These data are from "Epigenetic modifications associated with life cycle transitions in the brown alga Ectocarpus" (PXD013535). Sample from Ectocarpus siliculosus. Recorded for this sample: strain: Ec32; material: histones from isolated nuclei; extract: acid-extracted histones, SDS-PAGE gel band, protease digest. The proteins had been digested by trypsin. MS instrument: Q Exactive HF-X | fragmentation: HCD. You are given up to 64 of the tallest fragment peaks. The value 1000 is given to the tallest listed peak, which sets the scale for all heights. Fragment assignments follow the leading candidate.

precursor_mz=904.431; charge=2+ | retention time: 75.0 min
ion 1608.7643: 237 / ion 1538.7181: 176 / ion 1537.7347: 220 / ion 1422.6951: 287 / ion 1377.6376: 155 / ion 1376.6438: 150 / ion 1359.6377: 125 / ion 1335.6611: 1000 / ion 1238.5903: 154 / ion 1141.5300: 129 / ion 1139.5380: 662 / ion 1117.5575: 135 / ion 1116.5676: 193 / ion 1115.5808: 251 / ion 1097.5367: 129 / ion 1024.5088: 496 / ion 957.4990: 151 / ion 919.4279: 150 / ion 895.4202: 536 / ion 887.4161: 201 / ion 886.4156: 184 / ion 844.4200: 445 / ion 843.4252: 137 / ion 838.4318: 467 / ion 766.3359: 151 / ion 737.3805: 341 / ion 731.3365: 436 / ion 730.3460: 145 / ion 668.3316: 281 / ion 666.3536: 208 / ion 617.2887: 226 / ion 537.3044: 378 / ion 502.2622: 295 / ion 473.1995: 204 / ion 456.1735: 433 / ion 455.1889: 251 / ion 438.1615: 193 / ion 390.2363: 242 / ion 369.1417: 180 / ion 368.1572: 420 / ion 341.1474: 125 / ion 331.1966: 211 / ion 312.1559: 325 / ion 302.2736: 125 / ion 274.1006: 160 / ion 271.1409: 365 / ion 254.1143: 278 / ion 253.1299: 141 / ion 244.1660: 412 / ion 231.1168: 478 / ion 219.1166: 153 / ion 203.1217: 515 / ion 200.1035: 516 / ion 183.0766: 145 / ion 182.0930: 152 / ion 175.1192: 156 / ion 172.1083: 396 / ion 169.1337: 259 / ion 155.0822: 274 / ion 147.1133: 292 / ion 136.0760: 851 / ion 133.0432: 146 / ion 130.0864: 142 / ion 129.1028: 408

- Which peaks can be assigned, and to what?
  129.1028 = y1-H2O | 130.0864 = y1-NH3 | 147.1133 = y1 | 172.1083 = a2 | 182.0930 = b2-H2O | 183.0766 = b2-NH3 | 200.1035 = b2 | 253.1299 = b3-H2O | 254.1143 = b3-NH3 | 271.1409 = b3 | 312.1559 = PVD internal | 368.1572 = b4-H2O | 369.1417 = b4-NH3 | 390.2363 = y4 | 455.1889 = b5-H2O | 456.1735 = b5-NH3 | 473.1995 = b5 | 537.3044 = y5 | 666.3536 = y6 | 668.3316 = y12(2+) | 737.3805 = y7 | 766.3359 = b8-H2O | 838.4318 = y8 | 895.4202 = precursor-H2O(2+) | 1024.5088 = y9 | 1139.5380 = y10 | 1335.6611 = y12 | 1422.6951 = y13 | 1537.7347 = y14 | 1608.7643 = y15

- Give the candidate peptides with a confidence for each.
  {"QAADSPVDWTAEFGSVK": "99%"}

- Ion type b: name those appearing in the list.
  b2, b3 and b5.